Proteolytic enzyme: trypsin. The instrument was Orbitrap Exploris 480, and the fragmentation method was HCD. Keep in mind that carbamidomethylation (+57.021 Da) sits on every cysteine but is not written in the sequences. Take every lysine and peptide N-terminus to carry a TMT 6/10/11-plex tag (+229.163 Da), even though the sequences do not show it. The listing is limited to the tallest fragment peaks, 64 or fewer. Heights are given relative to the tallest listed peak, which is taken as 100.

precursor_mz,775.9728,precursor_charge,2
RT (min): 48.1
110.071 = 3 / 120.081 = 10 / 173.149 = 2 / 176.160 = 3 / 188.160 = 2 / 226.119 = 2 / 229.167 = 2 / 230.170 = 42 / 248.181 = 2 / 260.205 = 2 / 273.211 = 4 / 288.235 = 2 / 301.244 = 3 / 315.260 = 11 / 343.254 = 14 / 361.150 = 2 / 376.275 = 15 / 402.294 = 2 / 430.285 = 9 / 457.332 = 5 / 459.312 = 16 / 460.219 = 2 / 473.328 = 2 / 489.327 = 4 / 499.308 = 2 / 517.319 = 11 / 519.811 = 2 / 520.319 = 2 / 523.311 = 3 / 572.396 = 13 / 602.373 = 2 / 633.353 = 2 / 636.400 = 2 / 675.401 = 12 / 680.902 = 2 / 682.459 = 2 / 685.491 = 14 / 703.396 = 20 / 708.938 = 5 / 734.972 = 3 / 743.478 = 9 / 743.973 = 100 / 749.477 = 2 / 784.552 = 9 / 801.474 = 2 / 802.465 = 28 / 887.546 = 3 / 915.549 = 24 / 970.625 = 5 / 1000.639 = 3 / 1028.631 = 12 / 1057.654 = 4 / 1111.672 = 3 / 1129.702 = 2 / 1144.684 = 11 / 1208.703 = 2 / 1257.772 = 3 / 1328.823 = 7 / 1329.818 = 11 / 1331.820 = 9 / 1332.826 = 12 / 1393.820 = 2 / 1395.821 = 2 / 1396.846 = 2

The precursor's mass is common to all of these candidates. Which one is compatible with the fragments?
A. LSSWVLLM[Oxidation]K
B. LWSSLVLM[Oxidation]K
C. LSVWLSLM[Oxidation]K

A (LSSWVLLM[Oxidation]K). Compare the matched b and y ions: 11 for A, 8 for B and 8 for C.

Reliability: confident
Explained peaks: 230.17 intact tag | 315.26 a1 | 343.25 b1 | 361.15 SSW internal | 376.28 y1 | 402.29 a2 | 430.29 b2 | 459.31 y2-CH4SO | 460.22 SSWV internal | 489.33 a3 | 499.31 b3-H2O | 517.32 b3 | 523.31 y2 | 572.40 y3-CH4SO | 636.40 y3 | 675.40 a4 | 703.40 b4 | 743.97 prec-CH4SO^2 | 749.48 y4 | 784.55 y5-CH4SO | 802.47 b5 | 915.55 b6 | 970.63 y6-CH4SO | 1000.64 a7 | 1028.63 b7 | 1057.65 y7-CH4SO | 1111.67 b8-CH4SO | 1144.68 y8-CH4SO